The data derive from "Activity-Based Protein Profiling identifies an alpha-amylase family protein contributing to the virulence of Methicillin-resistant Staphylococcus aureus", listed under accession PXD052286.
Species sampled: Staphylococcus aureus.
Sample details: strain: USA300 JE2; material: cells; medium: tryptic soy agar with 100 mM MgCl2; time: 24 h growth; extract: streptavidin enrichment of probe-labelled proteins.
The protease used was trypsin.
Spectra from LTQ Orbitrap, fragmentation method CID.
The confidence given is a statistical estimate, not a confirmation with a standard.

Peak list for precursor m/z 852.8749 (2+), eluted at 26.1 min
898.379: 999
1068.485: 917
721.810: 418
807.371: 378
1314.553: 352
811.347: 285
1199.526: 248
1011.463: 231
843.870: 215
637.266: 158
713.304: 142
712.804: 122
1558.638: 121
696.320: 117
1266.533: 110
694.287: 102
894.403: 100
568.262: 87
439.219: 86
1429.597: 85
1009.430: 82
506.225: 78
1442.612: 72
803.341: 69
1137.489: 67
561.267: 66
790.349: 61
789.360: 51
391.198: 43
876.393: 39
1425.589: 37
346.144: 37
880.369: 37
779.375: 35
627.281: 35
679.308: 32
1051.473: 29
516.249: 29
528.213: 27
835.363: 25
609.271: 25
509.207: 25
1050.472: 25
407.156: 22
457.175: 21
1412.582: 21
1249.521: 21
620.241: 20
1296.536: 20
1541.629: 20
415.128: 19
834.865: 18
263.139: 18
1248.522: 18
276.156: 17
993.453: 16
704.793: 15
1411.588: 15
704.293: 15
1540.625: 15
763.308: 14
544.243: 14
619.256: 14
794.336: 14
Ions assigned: 276.156 y2, 439.219 y3, 568.262 y4, 696.320 y5, 811.347 y6, 898.379 y7, 1011.463 y8, 1068.485 y9, 1199.526 y10, 1314.553 y11, 1442.612 y12, 721.810 y12^2, 803.341 y13^2, 263.139 b2, 391.198 b3, 506.225 b4, 637.266 b5, 694.287 b6, 807.371 b7, 894.403 b8, 1009.430 b9, 1137.489 b10, 1266.533 b11, 1429.597 b12, 1558.638 b13, 880.369 y7-18, 993.453 y8-18, 1050.472 y9-18, 1296.536 y11-18, 1425.589 y12-17, 712.804 y12-18^2, 794.336 y13-18^2, 619.256 b5-18, 620.241 b5-17, 789.360 b7-18, 790.349 b7-17, 876.393 b8-18, 1248.522 b11-18, 1411.588 b12-18, 1540.625 b13-18, 609.271 a5, 779.375 a7, 843.870 precursor-18^2, 407.156 internal YQD, 713.304 y12-18^2 isotope, 1051.473 y9-18 isotope, 1249.521 b11-18 isotope, 1412.582 b12-18 isotope, 1541.629 b13-18 isotope
Likeliest peptide: VYQDMGLSDQEYEK (0.99)
Elemental formula: C73H109N17O28S | Calculated mass: 1703.7349 Da | Error: +0.2 ppm | From protein: Phosphoribosylformylglycinamidine synthase subunit PurL (purL, P65900) | Protein's organism: Staphylococcus aureus